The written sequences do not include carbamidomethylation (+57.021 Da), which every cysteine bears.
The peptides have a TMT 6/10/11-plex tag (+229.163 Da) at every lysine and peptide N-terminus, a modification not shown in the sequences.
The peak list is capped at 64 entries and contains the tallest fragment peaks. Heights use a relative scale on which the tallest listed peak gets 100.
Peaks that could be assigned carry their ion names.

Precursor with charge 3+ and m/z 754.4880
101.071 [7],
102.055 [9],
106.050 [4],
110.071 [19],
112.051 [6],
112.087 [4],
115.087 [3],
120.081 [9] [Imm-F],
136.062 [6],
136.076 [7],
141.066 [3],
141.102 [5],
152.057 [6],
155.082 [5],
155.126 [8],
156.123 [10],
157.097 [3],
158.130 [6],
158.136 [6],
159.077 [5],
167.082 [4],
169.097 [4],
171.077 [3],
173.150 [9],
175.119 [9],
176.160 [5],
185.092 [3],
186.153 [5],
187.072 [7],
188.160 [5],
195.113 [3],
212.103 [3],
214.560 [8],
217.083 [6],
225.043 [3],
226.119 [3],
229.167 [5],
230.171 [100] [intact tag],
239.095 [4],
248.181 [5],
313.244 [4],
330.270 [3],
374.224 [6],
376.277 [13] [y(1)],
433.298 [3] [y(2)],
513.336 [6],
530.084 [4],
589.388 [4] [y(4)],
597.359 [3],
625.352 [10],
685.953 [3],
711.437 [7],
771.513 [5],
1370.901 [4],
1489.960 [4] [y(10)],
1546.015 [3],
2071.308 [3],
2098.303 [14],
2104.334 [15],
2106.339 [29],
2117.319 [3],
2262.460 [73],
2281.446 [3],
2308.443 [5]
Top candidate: NAKPLSFKVGVGK (prob. 0.90)
Mods: only the fixed ones | Theoretical neutral mass: 2260.4442 Da | Precursor mass error: -0.9 ppm | Intensity explained: 24% | Bond coverage: 4 of 12 | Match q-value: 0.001 | Organism: Homo sapiens | Neutral mass: 2260.442 Da | Order not fixed by the main ion series: N1-K3, P4-V9, G10-V11

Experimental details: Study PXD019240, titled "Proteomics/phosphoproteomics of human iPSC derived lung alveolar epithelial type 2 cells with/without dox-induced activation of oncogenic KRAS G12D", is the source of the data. The analysed material came from Homo sapiens. Sample details: strain: iPSC line with NKX2-1 GFP and SFTPC tdTomato reporters; material: iPSC-derived alveolar epithelial type 2 cells; genotype: doxycycline-inducible KRAS G12D in AAVS1; extract: phosphopeptide enrichment; tmt mix: doxycycline vs vehicle. The protease here was trypsin. What were the spectra measured on? Q Exactive HF-X. Note that fragments of known charge are reported as if singly charged.